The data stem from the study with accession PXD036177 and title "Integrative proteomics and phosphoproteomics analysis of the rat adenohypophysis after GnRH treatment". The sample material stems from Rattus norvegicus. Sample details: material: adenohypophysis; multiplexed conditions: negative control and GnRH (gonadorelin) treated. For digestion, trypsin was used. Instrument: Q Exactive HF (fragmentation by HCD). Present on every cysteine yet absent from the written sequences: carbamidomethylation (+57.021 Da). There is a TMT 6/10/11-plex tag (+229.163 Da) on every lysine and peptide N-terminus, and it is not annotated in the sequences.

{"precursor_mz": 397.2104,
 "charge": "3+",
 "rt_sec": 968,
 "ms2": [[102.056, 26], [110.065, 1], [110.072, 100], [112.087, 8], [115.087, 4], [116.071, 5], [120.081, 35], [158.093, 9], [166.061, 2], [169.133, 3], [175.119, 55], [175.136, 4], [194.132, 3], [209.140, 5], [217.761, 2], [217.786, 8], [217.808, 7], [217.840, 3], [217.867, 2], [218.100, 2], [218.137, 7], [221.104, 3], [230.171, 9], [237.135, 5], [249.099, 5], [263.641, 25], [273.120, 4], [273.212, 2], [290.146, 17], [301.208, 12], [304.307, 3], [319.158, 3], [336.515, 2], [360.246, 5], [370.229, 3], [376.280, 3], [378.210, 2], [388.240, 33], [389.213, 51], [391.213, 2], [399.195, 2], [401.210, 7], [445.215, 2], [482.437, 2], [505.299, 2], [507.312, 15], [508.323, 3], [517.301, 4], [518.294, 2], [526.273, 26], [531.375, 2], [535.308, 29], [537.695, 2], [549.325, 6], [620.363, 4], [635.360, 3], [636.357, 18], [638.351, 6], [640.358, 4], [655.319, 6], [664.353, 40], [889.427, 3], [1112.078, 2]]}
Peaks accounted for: y1+ +R 175.119, y2+ +D 290.146, y3+ +V 389.213, y4+ +H 526.273, y4++ 263.641, y5+ +E 655.319, y7+ +SF 889.427, y7++ 445.215, b1+ +A 301.208, b2+ +S 388.240, b3+ +F 535.308, b4+ +E 664.353, b5++ +H 401.210, y1-NH3+ 158.093, y2-NH3+ 273.120, y5-H2O++ 319.158, b2-H2O+ 370.229, b3-H2O+ 517.301, a1+ 273.212, a2+ 360.246, a3+ 507.312, a4+ 636.357, HV-CO internal 209.140, HV internal 237.135, immonium E 102.056, immonium H 110.072, immonium R-NH3 112.087, immonium F 120.081, tag ion 230.171
Potential peptides:
  ASFEHVDR (prob. 0.99)
Molecular formula: C49[13C]4H81N14[15N]O16
Calculated mass: 1188.6090 Da
Mass error: +0.3 ppm
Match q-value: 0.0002